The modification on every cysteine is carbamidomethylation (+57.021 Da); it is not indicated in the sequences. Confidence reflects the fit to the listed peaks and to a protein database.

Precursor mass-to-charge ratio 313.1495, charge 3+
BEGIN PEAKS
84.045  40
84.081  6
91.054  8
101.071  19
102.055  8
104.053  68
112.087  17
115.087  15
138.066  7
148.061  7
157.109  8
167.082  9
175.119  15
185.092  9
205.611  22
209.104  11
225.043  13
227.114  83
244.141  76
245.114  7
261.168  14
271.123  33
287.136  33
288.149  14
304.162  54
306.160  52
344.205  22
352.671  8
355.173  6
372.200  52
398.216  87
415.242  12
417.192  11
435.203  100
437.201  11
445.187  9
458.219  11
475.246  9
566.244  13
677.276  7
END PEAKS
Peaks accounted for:
  84.045 imm. E-H2O
  101.071 imm. Q
  102.055 imm. E
  104.053 imm. M
  112.087 imm. R-NH3
  148.061 y1
  227.114 b2-NH3
  244.141 b2
  287.136 y2-NH3
  288.149 MR internal
  304.162 y2
  344.205 a3
  355.173 b3-NH3
  372.200 b3
  417.192 y3-H2O
  435.203 y3
  566.244 y4
  677.276 y5-NH3
What it could be:
1. SRQMMRE: almost certain, 99%
Calculated monoisotopic mass: 936.4270 Da; Matched intensity: 63%; Bond coverage: 5 of 6; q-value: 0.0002; Organism: Homo sapiens

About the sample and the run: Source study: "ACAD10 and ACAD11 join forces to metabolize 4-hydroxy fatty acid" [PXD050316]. organism=Homo sapiens. Recorded for this sample: material: cell lysate affinity pull-down; extract: anti-HA pull-down. The protease used was Glu-C. Spectra were acquired by HCD fragmentation; the instrument was Orbitrap Fusion Lumos.